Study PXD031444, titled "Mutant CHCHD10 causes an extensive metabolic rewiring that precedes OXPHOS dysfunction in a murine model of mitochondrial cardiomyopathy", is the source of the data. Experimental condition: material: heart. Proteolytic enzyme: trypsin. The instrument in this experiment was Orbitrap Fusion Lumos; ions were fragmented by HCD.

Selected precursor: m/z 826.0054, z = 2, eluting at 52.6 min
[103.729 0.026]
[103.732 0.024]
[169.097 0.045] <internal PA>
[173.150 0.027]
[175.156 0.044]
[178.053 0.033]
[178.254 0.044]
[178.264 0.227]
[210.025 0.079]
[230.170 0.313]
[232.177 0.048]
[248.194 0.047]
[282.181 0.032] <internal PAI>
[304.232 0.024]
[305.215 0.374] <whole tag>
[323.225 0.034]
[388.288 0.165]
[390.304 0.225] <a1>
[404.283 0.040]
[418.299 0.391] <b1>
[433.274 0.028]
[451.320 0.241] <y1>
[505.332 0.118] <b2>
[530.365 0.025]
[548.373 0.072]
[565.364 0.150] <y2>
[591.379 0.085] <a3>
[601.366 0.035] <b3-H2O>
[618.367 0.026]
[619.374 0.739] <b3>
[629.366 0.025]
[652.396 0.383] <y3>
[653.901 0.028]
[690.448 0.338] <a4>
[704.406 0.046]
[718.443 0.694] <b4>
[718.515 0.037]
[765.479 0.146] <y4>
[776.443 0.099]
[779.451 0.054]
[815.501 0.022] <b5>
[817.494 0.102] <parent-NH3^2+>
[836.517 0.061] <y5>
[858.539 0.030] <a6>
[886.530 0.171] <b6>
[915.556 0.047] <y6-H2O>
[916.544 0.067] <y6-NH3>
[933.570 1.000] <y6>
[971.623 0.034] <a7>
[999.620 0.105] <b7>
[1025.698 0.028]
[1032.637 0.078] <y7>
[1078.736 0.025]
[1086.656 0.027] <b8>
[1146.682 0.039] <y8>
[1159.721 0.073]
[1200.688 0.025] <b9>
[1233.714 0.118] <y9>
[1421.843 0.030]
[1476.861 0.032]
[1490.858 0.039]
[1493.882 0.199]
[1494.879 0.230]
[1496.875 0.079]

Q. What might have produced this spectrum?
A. [+304.2071]-ISNVPAISNK[+304.2071] (99%)

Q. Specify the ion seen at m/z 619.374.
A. The peak at m/z 619.374 belongs to b3, i.e. the first 3 residues (ISN), charge 1+.

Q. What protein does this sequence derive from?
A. Prolargin (Prelp, Q9JK53), residues 299 to 308.

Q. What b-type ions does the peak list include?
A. b1, b2, b3, b4, b5, b6, b7, b8 and b9.

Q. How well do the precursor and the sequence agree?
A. The theoretical value, m/z 826.0054, yields a relative error of +0.1 ppm.